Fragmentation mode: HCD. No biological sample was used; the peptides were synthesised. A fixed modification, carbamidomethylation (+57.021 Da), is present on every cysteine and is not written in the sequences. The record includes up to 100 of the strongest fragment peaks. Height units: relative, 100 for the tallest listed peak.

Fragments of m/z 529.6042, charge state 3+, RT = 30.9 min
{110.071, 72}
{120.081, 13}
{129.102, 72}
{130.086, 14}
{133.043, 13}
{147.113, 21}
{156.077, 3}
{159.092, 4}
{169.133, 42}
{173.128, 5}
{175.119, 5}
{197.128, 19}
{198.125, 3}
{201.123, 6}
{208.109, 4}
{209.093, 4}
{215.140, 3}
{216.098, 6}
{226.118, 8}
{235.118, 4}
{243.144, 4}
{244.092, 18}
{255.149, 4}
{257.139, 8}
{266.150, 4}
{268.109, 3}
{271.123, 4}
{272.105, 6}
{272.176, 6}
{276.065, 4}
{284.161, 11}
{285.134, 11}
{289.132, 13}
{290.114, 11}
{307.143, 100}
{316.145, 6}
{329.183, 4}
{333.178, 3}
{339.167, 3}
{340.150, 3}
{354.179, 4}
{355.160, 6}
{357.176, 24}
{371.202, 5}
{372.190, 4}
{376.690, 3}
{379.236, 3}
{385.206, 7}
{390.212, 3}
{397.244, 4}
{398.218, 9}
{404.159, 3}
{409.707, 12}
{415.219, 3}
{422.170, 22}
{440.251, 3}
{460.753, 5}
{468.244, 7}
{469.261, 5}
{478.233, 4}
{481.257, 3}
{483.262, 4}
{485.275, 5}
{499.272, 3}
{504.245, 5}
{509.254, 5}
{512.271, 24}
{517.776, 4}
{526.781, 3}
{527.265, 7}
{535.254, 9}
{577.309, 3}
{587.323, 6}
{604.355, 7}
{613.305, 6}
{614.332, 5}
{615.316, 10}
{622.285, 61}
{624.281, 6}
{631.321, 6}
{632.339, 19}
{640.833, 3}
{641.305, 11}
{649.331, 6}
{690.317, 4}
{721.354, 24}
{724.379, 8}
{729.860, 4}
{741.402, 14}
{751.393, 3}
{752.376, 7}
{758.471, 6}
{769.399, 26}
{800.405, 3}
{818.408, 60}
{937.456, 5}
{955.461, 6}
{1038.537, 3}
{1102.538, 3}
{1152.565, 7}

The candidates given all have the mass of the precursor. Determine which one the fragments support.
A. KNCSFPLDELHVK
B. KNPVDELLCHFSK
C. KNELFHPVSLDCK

C fits best. b and y ions with a match: 3 for A, 3 for B and 21 for C.

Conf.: 99%
Peaks accounted for: imm(H) = 110.071, imm(F) = 120.081, y1-H2O = 129.102, y1-NH3 = 130.086, imm(C(cam)) = 133.043, y1 = 147.113, int(PV-CO) = 169.133, int(SL-CO) = 173.128, int(PV) = 197.128, int(SL) = 201.123, int(NE-CO) = 216.098, b2-NH3 = 226.118, int(HP) = 235.118, b2 = 243.144, int(NE) = 244.092, int(FH-CO) = 257.139, int(PVS-H2O) = 266.150, int(DC) = 276.065, int(PVS) = 284.161, int(FH) = 285.134, y2-H2O = 289.132, y2-NH3 = 290.114, y2 = 307.143, int(NEL-H2O) = 339.167, b3-H2O = 354.179, b3-NH3 = 355.160, int(NEL) = 357.176, b3 = 372.190, b6-NH3++ = 376.690, b6++ = 385.206, int(PVSL) = 397.244, int(LFH) = 398.218, y3-H2O = 404.159, y7++ = 409.707, int(VSLD) = 415.219, y3 = 422.170, b4-NH3 = 468.244, y8++ = 478.233, int(FHPV) = 481.257, b8++ = 483.262, b4 = 485.275, int(NELF) = 504.245, int(PVSLD) = 512.271, b9-H2O++ = 517.776, b9++ = 526.781, int(ELFH) = 527.265, y4 = 535.254, b5-H2O = 614.332, b5-NH3 = 615.316, y5 = 622.285, b5 = 632.339, b11++ = 640.833, y6 = 721.354, y12++ = 729.860, a6 = 741.402, b6-H2O = 751.393, b6-NH3 = 752.376, b6 = 769.399, y7-H2O = 800.405, y7 = 818.408, y8-H2O = 937.456, y8 = 955.461, y9 = 1102.538